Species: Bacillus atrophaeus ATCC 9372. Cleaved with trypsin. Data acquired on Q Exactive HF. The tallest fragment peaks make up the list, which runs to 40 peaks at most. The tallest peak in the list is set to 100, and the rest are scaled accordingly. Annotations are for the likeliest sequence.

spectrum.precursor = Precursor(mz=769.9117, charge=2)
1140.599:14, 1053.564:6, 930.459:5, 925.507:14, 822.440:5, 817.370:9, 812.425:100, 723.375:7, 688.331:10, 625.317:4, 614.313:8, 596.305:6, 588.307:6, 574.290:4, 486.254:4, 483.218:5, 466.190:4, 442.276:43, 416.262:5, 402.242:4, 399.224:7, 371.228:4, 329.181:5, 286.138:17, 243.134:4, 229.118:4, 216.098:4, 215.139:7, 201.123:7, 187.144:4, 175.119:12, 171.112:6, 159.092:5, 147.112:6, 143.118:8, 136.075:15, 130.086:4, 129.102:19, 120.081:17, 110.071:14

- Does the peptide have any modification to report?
  The answer is no.

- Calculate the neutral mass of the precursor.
  1537.809 Da, i.e. (m/z − 1.00728) × 2.

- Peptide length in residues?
  It has 15 residues.

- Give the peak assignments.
  812.43 is y8, 442.28 is y4, 286.14 is b3, 1140.60 is y11, 175.12 is y1, 143.12 is a2, 614.31 is b6, 399.22 is b4, 201.12 is internal-LS, 171.11 is b2, 1053.56 is y10, 596.31 is b6-H2O, 329.18 is internal-LSQ, 216.10 is internal-SQ, 486.25 is b5, 371.23 is a4, 229.12 is internal-ID

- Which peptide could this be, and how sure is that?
  1. GIDLSQIPTGDPLGR, probability 0.98